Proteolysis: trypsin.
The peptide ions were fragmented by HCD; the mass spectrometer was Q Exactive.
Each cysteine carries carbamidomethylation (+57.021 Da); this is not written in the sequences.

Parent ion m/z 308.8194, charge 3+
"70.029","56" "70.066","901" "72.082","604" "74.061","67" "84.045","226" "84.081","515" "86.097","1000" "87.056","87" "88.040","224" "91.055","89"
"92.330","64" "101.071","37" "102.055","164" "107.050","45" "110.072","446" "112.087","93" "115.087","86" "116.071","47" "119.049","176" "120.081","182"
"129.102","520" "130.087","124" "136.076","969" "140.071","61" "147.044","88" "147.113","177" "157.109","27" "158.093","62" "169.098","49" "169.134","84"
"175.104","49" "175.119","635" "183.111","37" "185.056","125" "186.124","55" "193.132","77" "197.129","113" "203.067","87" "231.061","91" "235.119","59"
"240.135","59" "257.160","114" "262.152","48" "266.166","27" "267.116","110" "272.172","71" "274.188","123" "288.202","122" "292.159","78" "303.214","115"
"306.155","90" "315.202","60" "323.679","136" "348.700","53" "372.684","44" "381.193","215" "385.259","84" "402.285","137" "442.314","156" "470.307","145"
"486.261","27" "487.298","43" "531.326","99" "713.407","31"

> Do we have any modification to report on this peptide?
The answer is no.

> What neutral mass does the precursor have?
It is 923.436 Da, since (m/z − 1.00728) × 3 gives that value.

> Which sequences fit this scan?
YDDEVKR
Confidence in the match: 99%

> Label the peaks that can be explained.
imm(Y) at 136.076, y1 at 175.119, imm(V) at 72.082, imm(K-NH3) at 84.081, imm(E-H2O) at 84.045, imm(D) at 88.040, y6++ at 381.193, imm(E) at 102.055, y3 at 402.285, y5++ at 323.679, y2 at 303.214, y4-H2O++ at 257.160, y4 at 531.326, imm(R-NH3) at 112.087, y3-NH3 at 385.259, y3-NH3++ at 193.132, y1-NH3 at 158.093, y6-NH3++ at 372.684, y4++ at 266.166, y1-H2O at 157.109

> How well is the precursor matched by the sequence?
Calc. m/z 308.8189, error +1.6 ppm.

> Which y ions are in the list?
y1, y2, y3, y4, y5 and y6.

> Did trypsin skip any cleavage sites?
1 altogether: after K6.

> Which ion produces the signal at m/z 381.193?
The ion observed at m/z 381.193 is y6++. It represents the last 6 residues (DDEVKR), charge 2+.